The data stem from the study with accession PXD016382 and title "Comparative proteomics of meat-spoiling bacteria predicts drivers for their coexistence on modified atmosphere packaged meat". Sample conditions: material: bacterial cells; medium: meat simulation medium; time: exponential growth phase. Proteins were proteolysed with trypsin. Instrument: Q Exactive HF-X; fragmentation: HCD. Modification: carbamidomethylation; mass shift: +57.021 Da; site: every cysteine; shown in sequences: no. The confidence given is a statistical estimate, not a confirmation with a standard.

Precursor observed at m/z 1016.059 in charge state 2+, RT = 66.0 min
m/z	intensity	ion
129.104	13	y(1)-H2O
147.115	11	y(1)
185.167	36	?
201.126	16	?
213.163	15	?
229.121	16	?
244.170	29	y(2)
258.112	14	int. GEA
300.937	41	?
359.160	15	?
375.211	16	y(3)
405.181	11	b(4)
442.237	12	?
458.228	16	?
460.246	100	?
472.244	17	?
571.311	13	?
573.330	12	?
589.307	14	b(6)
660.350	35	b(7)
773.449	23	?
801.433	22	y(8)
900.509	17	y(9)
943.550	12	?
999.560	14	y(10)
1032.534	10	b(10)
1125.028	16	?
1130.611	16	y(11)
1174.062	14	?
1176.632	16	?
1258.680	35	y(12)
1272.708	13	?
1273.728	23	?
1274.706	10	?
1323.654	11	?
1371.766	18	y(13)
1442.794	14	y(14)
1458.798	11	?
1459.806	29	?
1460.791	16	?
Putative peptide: AFGEALAIQMVVGNAALMPK (confidence 99%)
Mods: none
Chemical formula: C91H151N23O25S2
Theoretical neutral mass: 2030.0693 Da
Intensity explained: 37%
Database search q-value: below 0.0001
Order not fixed by the main ion series: A1-E4, A5-L6, G13-L17
Likely co-fragmented peptide: VIGSDVWTDLAVLSIPSEK [z=2] - b(2) 213.16, y(4) 460.25, b(5) 472.24, y(5) 573.33, y(7) 773.45, y(13) 1458.80